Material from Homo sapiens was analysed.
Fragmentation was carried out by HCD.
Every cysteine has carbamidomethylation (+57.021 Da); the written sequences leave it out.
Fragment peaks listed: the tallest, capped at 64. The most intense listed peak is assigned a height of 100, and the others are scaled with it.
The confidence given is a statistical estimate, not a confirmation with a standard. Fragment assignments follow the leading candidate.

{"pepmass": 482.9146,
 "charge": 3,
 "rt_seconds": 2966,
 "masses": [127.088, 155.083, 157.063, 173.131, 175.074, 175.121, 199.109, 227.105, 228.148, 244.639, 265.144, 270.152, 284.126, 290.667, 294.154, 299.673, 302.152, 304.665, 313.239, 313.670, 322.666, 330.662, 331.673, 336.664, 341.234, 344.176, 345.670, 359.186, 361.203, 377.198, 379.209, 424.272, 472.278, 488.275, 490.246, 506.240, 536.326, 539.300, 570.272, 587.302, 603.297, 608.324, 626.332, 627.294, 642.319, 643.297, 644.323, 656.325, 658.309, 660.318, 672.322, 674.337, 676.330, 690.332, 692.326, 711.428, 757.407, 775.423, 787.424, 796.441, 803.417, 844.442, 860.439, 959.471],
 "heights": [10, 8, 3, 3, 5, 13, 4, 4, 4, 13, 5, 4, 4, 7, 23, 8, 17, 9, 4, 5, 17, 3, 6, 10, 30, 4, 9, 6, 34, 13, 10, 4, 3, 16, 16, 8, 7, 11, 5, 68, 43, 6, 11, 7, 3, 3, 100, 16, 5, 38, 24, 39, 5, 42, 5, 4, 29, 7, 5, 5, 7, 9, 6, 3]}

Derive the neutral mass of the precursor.
1445.722 Da [(m/z − 1.00728) × 3].

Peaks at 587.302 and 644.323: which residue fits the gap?
The residue matching the gap of 57.021 is glycine (G), residue mass 57.021.

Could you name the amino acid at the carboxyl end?
Arginine (R)

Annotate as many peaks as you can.
y1 +R = 175.121, y2 +W = 361.203, y3 +E = 490.246, y4 +P = 587.302, y4^2 = 294.154, y5 +G = 644.323, y5^2 = 322.666, y6 +L = 757.407, y6^2 = 379.209, y7 +S = 844.442, y8 +D = 959.471, b2 +RA = 228.148, b3 +L = 341.234, b4 +M[+15.9949] = 488.275, b4^2 = 244.639, b5 +D = 603.297, b5^2 = 302.152, b6 +S = 690.332, b6^2 = 345.670, b7 +L = 803.417, b8 +G = 860.439, y2-17 = 344.176, y4-17 = 570.272, y5-17 = 627.294, b4-64 = 424.272, b5-64 = 539.300, b6-64 = 626.332, b6-18 = 672.322, b6-18^2 = 336.664, b8-64 = 796.441, a3 = 313.239, a7 = 775.423, int GP-28 = 127.088, int GP = 155.083, int PE-28 = 199.109, int PE = 227.105, int GPE = 284.126

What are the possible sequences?
RALM[+15.9949]DSLGPEWR - 0.99